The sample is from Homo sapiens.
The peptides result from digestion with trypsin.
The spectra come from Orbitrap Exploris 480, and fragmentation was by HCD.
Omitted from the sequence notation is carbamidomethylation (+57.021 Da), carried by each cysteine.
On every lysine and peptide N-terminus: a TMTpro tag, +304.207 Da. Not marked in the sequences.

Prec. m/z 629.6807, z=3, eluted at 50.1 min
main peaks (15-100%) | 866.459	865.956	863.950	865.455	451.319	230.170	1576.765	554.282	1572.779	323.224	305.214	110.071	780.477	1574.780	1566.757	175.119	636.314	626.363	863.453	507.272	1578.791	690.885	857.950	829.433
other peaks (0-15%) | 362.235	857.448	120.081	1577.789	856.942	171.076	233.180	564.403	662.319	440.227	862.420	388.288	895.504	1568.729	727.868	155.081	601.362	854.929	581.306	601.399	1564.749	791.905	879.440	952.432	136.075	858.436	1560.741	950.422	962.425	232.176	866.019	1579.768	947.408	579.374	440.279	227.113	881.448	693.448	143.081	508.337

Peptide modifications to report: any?
Yes, modified as follows: deamidation on Q3.

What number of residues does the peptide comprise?
Peptide length = 11 residues.

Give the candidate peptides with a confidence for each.
SDQ[Deamidated]SRLDSELK - high

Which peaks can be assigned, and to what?
451.319,y1
554.282,b7 2+
305.214,whole tag
780.477,y4
636.314,b3
626.363,y8 2+
507.272,b2
690.885,y9 2+
564.403,y2
662.319,b9 2+
440.227,b5 2+
862.420,b5-NH3
895.504,y5
879.440,b5
693.448,y3

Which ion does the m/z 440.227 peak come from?
m/z 440.227 is due to b5 2+, that is, the first 5 residues (SDQSR), charge 2+.